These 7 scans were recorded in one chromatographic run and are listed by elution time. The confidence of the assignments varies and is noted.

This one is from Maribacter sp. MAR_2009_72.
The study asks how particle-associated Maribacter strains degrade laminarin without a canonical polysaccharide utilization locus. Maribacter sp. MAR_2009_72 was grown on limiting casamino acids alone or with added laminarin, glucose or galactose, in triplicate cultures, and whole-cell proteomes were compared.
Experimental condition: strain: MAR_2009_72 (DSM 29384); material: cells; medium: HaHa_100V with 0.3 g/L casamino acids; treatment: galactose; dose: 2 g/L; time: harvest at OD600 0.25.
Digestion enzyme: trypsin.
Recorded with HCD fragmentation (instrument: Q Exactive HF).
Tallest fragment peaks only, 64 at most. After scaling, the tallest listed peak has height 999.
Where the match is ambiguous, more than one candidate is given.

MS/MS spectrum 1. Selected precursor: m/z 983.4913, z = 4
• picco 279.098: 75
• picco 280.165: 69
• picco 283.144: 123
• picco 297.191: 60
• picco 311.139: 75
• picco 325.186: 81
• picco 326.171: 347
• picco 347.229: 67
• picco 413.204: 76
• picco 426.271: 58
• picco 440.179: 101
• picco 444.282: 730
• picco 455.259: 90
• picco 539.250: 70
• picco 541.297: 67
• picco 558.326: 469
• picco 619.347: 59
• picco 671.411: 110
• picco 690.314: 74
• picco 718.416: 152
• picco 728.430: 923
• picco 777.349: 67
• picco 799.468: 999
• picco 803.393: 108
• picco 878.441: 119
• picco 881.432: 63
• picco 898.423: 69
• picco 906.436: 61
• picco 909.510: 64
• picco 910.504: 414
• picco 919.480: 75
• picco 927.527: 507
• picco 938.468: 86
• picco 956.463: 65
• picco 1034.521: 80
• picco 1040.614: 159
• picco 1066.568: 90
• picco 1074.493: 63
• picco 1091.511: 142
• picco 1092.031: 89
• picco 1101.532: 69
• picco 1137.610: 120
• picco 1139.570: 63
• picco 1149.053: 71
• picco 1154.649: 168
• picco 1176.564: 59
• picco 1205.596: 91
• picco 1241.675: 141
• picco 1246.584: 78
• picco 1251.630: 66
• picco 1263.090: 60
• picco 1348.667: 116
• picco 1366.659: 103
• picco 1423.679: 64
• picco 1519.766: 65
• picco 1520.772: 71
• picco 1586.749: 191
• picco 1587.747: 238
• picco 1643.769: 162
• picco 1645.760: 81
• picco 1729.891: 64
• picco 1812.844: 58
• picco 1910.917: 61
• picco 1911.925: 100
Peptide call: LKVDYVGGSFANDGYGPAVNSSPIDYSNLQAGINPSLK picked at isotope +3
Confidence in the match: 0.60
Next best: LKVDYVGGSFANDGYGPAVN[Deamidated]SSPIDYSNLQAGINPSLK picked at isotope +2 (prob. 0.40)
Deamidation and a 13C precursor both add about 1 Da.
Fragment assignments (top candidate): internal DY (279.098), internal INP (325.186), internal PID (326.171), y3 (347.229), internal SPID (413.204), y4-H2O (426.271), y4 (444.282), y9-H2O^2 (455.259), y5-NH3 (541.297), y5 (558.326), b5 (619.347), y6 (671.411), internal PIDYSN (690.314), b6 (718.416), y7 (728.430), y8 (799.468), b18^2 (906.436), y9-H2O (909.510), y9-NH3 (910.504), b9 (919.480), y9 (927.527), y10 (1040.614), b10 (1066.568), b22-NH3^2 (1091.511), b11 (1137.610), y11 (1154.649), y12 (1241.675), b12 (1251.630), b13-H2O (1348.667), b13 (1366.659), b14 (1423.679), y14 (1519.766), y14+i (1520.772), b15 (1586.749), b15+i (1587.747), b16 (1643.769), y16 (1729.891), b19 (1910.917), b19+i (1911.925)

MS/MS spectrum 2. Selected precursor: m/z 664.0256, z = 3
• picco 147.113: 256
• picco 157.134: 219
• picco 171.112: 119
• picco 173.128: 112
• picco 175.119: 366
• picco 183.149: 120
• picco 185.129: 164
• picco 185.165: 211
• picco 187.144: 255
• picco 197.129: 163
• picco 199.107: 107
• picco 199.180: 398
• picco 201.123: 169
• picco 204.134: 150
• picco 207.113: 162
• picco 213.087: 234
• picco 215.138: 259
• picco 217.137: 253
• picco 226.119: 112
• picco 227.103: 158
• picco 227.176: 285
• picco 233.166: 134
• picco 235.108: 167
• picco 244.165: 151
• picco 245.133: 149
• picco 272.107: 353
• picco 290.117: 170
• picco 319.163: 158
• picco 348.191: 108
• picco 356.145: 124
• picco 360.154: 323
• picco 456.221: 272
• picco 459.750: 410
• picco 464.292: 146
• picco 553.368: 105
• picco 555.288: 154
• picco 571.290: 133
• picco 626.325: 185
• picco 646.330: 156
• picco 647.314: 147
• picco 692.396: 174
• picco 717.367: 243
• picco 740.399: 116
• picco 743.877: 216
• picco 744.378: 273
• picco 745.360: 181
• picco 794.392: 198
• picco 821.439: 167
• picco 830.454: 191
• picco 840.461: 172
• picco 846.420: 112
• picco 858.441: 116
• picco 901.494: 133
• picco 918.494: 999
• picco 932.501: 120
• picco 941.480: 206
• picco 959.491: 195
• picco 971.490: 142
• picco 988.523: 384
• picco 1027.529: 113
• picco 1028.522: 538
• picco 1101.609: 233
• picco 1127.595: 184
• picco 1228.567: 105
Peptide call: VKQDME[Methyl]ITIPEEVFGIK
Confidence in the match: 0.70
Next best: VKQD[Methyl]MEITIPEEVFGIK (prob. 0.15)
Localization is not certain.
Fragment assignments (top candidate): y1 (147.113), internal PEE (356.145), y8^2 (459.750), y4 (464.292), y6 (692.396), b6 (745.360), y7 (821.439), b7 (858.441), y8 (918.494), b8-H2O (941.480), b8 (959.491)

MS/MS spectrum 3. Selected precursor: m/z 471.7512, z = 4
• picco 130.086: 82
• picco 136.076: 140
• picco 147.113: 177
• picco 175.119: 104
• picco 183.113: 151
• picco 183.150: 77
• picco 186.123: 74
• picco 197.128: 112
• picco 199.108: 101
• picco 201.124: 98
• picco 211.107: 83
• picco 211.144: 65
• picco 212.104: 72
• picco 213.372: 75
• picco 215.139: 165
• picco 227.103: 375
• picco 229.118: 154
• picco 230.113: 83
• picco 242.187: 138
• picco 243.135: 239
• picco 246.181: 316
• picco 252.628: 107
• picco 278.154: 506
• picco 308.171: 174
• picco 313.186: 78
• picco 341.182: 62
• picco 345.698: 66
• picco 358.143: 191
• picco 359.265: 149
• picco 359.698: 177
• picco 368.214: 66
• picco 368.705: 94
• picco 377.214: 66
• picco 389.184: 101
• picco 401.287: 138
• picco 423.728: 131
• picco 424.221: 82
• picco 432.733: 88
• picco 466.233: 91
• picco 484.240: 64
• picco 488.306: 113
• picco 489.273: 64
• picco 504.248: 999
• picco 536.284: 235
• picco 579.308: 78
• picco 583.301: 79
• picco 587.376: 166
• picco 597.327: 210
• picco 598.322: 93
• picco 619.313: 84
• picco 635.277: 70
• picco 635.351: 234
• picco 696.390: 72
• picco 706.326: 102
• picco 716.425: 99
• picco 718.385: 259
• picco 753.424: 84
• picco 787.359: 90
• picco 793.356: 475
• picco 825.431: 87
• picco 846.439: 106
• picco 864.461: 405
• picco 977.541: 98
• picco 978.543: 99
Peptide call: VAHIDVTQLLSAMPEMK picked at isotope +1
Confidence in the match: 0.99
Next best: none found
Formula: C82H139N21O25S2
Fragment assignments: y1-NH3 (130.086), y1 (147.113), internal VT-H2O (183.113), internal PE-CO (199.108), internal VT (201.124), internal TQ-H2O (212.104), internal PE (227.103), internal ID (229.118), internal TQ (230.113), y4^2 (252.628), y2 (278.154), b3 (308.171), internal MPE (358.143), b7-H2O^2 (359.698), b7^2 (368.705), y3-H2O (389.184), b8-H2O^2 (423.728), b8-NH3^2 (424.221), b8^2 (432.733), b9^2 (489.273), y4 (504.248), b5 (536.284), b6 (635.351), y6 (706.326), b7-H2O (718.385), y7 (793.356), b8-H2O (846.439), b8 (864.461), b9 (977.541), b9+i (978.543)

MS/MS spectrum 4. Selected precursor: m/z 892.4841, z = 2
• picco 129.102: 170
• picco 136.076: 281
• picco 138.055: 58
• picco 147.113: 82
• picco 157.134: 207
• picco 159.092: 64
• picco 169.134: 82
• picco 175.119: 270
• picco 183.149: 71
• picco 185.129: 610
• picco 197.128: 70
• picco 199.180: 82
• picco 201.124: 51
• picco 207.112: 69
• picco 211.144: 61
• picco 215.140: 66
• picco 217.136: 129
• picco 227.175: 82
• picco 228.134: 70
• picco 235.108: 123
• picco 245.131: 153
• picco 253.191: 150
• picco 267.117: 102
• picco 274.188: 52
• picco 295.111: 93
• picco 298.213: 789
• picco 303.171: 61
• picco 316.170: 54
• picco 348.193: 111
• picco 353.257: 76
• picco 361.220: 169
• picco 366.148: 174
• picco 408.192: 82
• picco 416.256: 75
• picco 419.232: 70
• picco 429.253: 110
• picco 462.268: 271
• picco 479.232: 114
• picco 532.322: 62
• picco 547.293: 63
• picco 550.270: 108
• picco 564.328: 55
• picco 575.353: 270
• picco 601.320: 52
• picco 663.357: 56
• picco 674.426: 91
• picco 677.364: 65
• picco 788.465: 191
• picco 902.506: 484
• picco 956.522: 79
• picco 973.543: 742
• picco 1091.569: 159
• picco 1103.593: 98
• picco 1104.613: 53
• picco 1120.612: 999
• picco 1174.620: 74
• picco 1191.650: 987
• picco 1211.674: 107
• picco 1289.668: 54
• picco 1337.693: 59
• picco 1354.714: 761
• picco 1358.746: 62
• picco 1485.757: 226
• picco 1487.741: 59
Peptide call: ALLMYAFANNVLTSVR picked at isotope +1
Confidence in the match: 0.99
Next best: none found
Formula: C81H131N21O22S
Fragment assignments: imm. Y (136.076), a2 (157.134), y1 (175.119), b2 (185.129), internal LT-H2O (197.128), internal LL-CO (199.180), internal YA-CO (207.112), internal LT (215.140), internal LM-CO (217.136), internal LL (227.175), internal YA (235.108), internal LM (245.131), internal MY-CO (267.117), y2 (274.188), internal MY (295.111), b3 (298.213), y3 (361.220), internal MYA (366.148), b4 (429.253), y4 (462.268), internal LMYA (479.232), y5 (575.353), b6 (663.357), y6 (674.426), y7 (788.465), y8 (902.506), y9-NH3 (956.522), y9 (973.543), y10-NH3 (1103.593), y10 (1120.612), y11-NH3 (1174.620), y11 (1191.650), y12-NH3 (1337.693), y12 (1354.714), y13 (1485.757)

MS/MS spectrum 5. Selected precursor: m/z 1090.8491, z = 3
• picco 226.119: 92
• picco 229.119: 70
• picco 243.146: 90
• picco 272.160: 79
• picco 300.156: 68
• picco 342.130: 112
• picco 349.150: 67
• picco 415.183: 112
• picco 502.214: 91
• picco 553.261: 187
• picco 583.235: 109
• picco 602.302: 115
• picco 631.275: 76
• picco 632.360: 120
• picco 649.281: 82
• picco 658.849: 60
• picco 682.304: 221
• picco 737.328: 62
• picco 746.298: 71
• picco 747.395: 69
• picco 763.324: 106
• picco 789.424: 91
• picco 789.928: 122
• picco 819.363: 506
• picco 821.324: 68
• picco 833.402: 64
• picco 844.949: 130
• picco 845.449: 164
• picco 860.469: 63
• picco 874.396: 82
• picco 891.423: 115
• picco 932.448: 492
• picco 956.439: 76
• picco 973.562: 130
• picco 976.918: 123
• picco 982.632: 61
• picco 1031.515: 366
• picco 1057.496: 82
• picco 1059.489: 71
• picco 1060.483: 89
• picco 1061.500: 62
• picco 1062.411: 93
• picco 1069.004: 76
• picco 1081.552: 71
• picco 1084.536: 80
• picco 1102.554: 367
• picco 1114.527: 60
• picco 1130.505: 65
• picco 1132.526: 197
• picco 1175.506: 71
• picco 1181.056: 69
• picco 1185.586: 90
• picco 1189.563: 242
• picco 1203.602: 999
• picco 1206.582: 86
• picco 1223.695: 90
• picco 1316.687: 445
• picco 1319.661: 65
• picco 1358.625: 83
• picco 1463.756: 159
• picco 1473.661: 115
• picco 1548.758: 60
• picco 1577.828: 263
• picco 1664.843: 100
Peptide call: ADIDSFNKPGSPEDMSNFITAVIHEGSFDK picked at isotope +2
Confidence in the match: 0.99
Next best: none found
Formula: C143H214N36O50S
Fragment assignments: internal DI (229.119), internal NK (243.146), a3 (272.160), b3 (300.156), internal PED (342.130), internal SFN (349.150), b4 (415.183), b5 (502.214), y5 (553.261), internal PGSPED (583.235), y11^2 (602.302), b6-H2O (631.275), b6 (649.281), y12^2 (658.849), y6 (682.304), b14^2 (737.328), b7-NH3 (746.298), b7 (763.324), y7 (819.363), b8-NH3 (874.396), b8 (891.423), y8 (932.448), b18^2 (976.918), y9 (1031.515), y19-NH3^2 (1060.483), y19^2 (1069.004), y10-H2O (1084.536), y10 (1102.554), b11-H2O (1114.527), b11 (1132.526), y11-H2O (1185.586), y22^2 (1189.563), y11 (1203.602), y12 (1316.687), b13 (1358.625), y13 (1463.756), b14 (1473.661), y15 (1664.843)

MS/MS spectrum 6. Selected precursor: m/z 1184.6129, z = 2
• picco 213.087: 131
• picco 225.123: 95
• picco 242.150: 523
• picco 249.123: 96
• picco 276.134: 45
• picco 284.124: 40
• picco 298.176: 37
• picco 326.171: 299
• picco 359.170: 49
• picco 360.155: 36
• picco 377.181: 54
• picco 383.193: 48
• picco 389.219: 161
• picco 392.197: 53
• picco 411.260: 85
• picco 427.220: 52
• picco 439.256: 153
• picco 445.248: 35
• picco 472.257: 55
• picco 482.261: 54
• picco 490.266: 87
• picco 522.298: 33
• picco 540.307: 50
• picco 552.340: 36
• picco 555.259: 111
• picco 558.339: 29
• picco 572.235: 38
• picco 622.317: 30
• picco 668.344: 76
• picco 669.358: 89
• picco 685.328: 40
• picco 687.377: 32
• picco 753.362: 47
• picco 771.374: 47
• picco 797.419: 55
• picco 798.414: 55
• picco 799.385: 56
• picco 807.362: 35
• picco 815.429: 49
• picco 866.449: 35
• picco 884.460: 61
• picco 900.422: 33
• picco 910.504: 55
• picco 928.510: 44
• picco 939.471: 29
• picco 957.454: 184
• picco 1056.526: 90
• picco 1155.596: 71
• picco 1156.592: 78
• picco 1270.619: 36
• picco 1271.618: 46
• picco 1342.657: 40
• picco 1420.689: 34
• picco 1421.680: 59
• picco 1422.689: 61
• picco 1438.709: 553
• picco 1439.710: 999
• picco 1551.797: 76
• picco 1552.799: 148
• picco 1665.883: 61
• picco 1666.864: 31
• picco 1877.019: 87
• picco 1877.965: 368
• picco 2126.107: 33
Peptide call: IQFTPDLLPADVVGTMIYNMK picked at isotope +2
Confidence in the match: 0.99
Next best: none found
Formula: C108H172N24O31S2
Fragment assignments: internal PD (213.087), b2-NH3 (225.123), b2 (242.150), internal FT (249.123), internal QF (276.134), internal PAD (284.124), internal PDL (326.171), internal QFT-H2O (359.170), internal QFT (377.181), internal PADV (383.193), b3 (389.219), y3 (392.197), internal TPDL (427.220), internal PDLL (439.256), b4-H2O (472.257), internal PADVV (482.261), b4 (490.266), y4 (555.259), y5 (668.344), b7-H2O (797.419), y6 (799.385), b7 (815.429), b8-H2O (910.504), b8 (928.510), y8 (957.454), y9 (1056.526), y10 (1155.596), y10+i (1156.592), y11 (1270.619), y11+i (1271.618), y13-H2O (1420.689), y13-NH3 (1421.680), y13-NH3+i (1422.689), y13 (1438.709), y13+i (1439.710), y14 (1551.797), y14+i (1552.799)

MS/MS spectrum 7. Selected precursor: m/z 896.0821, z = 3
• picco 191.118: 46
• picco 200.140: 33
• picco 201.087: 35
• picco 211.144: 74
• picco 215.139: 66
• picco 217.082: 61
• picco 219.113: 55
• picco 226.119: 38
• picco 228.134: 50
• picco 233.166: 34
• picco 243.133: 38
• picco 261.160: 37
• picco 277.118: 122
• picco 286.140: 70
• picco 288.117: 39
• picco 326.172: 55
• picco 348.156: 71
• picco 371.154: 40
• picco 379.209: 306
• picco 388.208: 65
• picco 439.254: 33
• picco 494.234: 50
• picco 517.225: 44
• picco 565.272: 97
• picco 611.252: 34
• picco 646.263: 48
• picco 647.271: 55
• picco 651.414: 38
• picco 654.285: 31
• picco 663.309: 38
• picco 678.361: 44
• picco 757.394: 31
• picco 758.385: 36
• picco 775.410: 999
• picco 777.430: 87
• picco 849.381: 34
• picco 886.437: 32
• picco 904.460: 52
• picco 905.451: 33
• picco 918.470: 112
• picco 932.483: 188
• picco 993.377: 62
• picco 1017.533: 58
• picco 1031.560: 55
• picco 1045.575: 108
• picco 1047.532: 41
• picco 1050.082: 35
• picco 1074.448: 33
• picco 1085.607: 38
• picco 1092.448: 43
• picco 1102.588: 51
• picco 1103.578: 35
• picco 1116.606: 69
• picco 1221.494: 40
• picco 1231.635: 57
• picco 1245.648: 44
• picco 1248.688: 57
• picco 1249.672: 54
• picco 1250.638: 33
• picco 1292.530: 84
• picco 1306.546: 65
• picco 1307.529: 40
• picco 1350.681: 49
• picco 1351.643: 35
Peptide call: TDATQEM[Oxidation]TDVEAFEALE[Methyl]PIADGFR
Confidence in the match: 0.50
Next best: TDATQEM[Oxidation]TDVEAFE[Methyl]ALEPIADGFR (prob. 0.20)
Localization is not certain.
Fragment assignments (top candidate): internal AF-CO (191.118), internal EA (201.087), internal PI (211.144), b2 (217.082), internal AF (219.113), internal FE (277.118), b3 (288.117), internal EAF (348.156), b4-H2O (371.154), y3 (379.209), y7^2 (388.208), y4 (494.234), b5 (517.225), y5 (565.272), b6 (646.263), y6 (678.361), y7-H2O (757.394), y7-NH3 (758.385), y7 (775.410), y8 (918.470), y9 (1031.560), y10 (1102.588), y11 (1231.635)